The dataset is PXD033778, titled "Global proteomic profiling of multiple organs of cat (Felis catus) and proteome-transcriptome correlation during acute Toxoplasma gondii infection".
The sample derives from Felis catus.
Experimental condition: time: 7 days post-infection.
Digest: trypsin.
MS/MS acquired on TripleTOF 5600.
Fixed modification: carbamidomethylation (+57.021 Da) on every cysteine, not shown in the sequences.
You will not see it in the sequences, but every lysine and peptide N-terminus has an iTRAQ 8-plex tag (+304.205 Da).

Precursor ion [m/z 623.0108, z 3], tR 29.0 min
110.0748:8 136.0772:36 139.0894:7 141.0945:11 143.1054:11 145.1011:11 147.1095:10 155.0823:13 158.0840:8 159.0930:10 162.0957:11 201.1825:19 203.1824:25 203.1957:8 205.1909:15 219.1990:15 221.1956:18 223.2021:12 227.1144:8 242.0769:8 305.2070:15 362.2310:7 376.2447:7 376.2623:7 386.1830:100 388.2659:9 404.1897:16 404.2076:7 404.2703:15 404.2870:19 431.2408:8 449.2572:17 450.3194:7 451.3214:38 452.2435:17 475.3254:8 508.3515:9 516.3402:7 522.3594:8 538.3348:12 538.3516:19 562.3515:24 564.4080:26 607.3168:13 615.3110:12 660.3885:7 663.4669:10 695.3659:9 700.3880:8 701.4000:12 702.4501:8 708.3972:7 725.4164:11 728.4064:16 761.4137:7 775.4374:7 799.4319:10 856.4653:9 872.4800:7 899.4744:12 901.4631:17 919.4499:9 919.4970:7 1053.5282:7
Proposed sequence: GSIYSSPGLYSK
Conf.: 99%
PTMs: only the fixed ones
Elemental formula: C71[13C]14H135N19[15N]2O25
Explained intensity: 20%
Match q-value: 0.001
Observed mass: 1866.011 Da
Order taken from the database: P7-L9
Interpreted peaks: 451.3214 y1, 538.3516 y2, 701.4000 y3, 362.2310 b1, 449.2572 b2, 562.3515 b3, 725.4164 b4, 899.4744 b6, 136.0772 imm(Y)